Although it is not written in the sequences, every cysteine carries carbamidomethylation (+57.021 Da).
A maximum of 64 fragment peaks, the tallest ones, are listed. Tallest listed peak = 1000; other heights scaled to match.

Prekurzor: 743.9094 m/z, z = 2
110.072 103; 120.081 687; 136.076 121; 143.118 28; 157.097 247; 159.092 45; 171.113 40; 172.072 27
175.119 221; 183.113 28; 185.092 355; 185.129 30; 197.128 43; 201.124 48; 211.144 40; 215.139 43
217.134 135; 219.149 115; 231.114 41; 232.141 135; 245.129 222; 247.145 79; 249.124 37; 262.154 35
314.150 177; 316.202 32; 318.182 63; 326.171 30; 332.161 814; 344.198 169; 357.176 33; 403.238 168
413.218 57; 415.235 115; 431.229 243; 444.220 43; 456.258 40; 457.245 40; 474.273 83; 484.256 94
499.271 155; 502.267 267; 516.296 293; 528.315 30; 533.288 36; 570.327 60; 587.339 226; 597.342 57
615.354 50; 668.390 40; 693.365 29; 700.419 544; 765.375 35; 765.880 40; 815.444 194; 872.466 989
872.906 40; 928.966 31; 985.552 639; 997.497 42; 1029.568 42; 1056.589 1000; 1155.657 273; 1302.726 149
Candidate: SPFVALGDLAPLMR
Probability correct: 99%
Other contenders: nothing close
Modifications: none
Elemental formula: C68H111N17O18S
Theoretical neutral mass: 1485.8014 Da
Explained intensity: 86%
Backbone bonds with an ion: 10 of 13
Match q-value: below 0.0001
Protein: Aminoglycoside phosphotransferase domain-containing protein (FRAAL4141, Q0RI88)
Residues: 234-247
Organism: Frankia alni
Precursor neutral mass: 1485.804 Da
Marked peaks:
- 120.081: immonium F
- 143.118: internal VA-CO
- 157.097: a2
- 171.113: internal VA
- 175.119: y1
- 185.092: b2
- 185.129: internal AL
- 211.144: internal PL
- 217.134: internal PF-CO
- 219.149: internal FV-CO
- 245.129: internal PF
- 247.145: internal FV
- 314.150: b3-H2O
- 318.182: internal FVA
- 332.161: b3
- 344.198: internal PFV
- 357.176: internal ALGD
- 413.218: b4-H2O
- 415.235: internal PFVA
- 431.229: b4
- 474.273: a5
- 484.256: b5-H2O
- 499.271: y4-NH3
- 502.267: b5
- 516.296: y4
- 528.315: internal PFVAL
- 587.339: y5
- 597.342: b6-H2O
- 615.354: b6
- 700.419: y6
- 815.444: y7
- 872.466: y8
- 985.552: y9
- 1056.589: y10
- 1155.657: y11
- 1302.726: y12

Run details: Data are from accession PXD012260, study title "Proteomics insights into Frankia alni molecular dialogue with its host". The sample comes from Frankia alni ACN14a. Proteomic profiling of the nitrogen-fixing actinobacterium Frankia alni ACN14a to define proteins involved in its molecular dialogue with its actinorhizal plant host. The sample was digested using trypsin. Acquisition was done on Q Exactive.